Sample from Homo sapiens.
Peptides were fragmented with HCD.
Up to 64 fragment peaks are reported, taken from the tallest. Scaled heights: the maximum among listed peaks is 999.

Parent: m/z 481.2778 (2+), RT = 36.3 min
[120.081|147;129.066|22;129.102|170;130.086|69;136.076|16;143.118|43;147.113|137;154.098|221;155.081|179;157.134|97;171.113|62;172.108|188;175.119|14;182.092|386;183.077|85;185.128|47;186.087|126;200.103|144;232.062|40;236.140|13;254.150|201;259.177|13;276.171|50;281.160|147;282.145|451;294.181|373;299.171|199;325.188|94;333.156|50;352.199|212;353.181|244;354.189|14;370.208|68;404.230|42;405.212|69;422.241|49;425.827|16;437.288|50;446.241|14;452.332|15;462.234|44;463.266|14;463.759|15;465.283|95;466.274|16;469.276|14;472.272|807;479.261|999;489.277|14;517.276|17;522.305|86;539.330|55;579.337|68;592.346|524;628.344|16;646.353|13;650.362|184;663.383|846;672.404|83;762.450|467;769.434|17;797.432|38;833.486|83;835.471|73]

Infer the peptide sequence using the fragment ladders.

Precursor neutral mass is 960.541 Da (m/z 481.2778, charge state 2+).

Here is the y series, read from the C-terminus and starting from water plus a proton (19.018):
y1 147.113: +128.095 = K
y2 294.181: +147.068 = F
y3 422.241: +128.060 = Q
y4 479.261: +57.020 = G
y5 592.346: +113.085 = L/I
y6 663.383: +71.037 = A
y7 762.450: +99.067 = V
y8 833.486: +71.036 = A
Difference between MH+ and the last y ion: 128.06 = Q

b ions, from the N-terminus, starting at a proton (1.007):
b2 200.103: +199.096 = maybe A + Q; order not shown
b3 299.171: +99.068 = V
b4 370.208: +71.037 = A

Answer: the peptide is QAVAIGQFK, with calculated mass 960.539 Da. Caveat: nothing in these steps tells L from I.

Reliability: secure
Fragment assignments:
m/z 120.081: imm. F
m/z 129.102: y1-H2O
m/z 130.086: y1-NH3
m/z 143.118: int. AV-CO
m/z 147.113: y1
m/z 157.134: int. AI-CO
m/z 171.113: int. AV
m/z 172.108: a2
m/z 182.092: b2-H2O
m/z 183.077: b2-NH3
m/z 185.128: int. AI
m/z 186.087: int. GQ
m/z 200.103: b2
m/z 276.171: y2-H2O
m/z 281.160: b3-H2O
m/z 282.145: b3-NH3
m/z 294.181: y2
m/z 299.171: b3
m/z 333.156: int. GQF
m/z 352.199: b4-H2O
m/z 353.181: b4-NH3
m/z 370.208: b4
m/z 404.230: y3-H2O
m/z 405.212: y3-NH3
m/z 422.241: y3
m/z 446.241: int. IGQF
m/z 462.234: y4-NH3
m/z 465.283: b5-H2O
m/z 472.272: precursor-H2O++
m/z 479.261: y4
m/z 522.305: b6-H2O
m/z 592.346: y5
m/z 646.353: y6-NH3
m/z 650.362: b7-H2O
m/z 663.383: y6
m/z 762.450: y7
m/z 797.432: b8-H2O
m/z 833.486: y8